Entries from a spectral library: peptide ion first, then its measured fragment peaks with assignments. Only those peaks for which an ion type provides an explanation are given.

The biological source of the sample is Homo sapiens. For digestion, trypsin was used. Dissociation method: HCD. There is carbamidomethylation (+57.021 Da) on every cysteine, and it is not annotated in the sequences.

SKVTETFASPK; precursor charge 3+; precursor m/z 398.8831
120.081=999 <Imm-F>
129.102=672 <y1-H2O>
130.086=67 <y1-NH3>
147.113=179 <y1>
157.097=56 <y3-H2O++>
167.081=62 <int(SP-H2O)>
173.128=41 <int(VT-CO)>
185.092=34 <int(SP)>
201.124=63 <int(VT)>
213.087=53 <int(TE-H2O)>
216.134=185 <b2>
226.155=260 <y2-H2O>
227.139=54 <y2-NH3>
231.098=37 <int(TE)>
244.165=961 <y2>
275.155=62 <y5++>
297.191=139 <b3-H2O>
315.203=172 <b3>
330.168=36 <int(VTE)>
331.197=505 <y3>
384.223=576 <y4-H2O>
402.236=509 <y4>
416.250=149 <b4>
458.257=43 <int(KVTE)>
527.286=55 <b5-H2O>
531.295=50 <y5-H2O>
545.294=194 <b5>
549.302=479 <y5>
628.330=129 <b6-H2O>
646.341=132 <b6>
650.351=138 <y6>
ID confidence: very high, 99%